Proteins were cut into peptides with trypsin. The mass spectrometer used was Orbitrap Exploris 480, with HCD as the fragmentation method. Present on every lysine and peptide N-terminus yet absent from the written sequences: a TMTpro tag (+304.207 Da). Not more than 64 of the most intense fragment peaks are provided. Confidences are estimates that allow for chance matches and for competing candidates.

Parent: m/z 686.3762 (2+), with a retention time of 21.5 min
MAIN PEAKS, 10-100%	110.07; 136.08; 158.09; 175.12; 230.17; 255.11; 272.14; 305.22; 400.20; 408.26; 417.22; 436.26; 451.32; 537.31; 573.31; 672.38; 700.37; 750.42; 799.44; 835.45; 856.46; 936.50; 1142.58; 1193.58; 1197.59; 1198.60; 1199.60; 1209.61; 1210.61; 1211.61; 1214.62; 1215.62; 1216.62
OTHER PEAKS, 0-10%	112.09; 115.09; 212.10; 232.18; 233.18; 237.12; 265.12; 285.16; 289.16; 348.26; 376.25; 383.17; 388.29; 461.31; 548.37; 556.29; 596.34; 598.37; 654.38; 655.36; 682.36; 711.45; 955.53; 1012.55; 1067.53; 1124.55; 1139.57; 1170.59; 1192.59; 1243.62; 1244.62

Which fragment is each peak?
112.09	immonium R-NH3
136.08	immonium Y
158.09	y1-NH3
175.12	y1
272.14	y2-NH3
285.16	internal-GVGA
289.16	y2
305.22	tag ion
400.20	y4-NH3
408.26	a1
417.22	y4
436.26	b1
537.31	b2
556.29	y6-NH3
573.31	y6
655.36	y7-NH3
672.38	y7
682.36	b3-H2O
700.37	b3
799.44	b4
835.45	y8
856.46	b5
936.50	y9
955.53	b6
1012.55	b7

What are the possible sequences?
MTYVGVGANR
Certainty: high, 99%
Not ruled out: none in contention

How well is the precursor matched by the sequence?
+5.6 ppm, based on a calculated m/z of 686.3723.

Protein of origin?
Alsin (Als2, Q920R0), residues 1390 to 1399.

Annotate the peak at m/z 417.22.
m/z 417.22 is y4: the last 4 residues (GANR), charge 1+.

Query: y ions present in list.
y1, y2, y4, y6, y7, y8 and y9.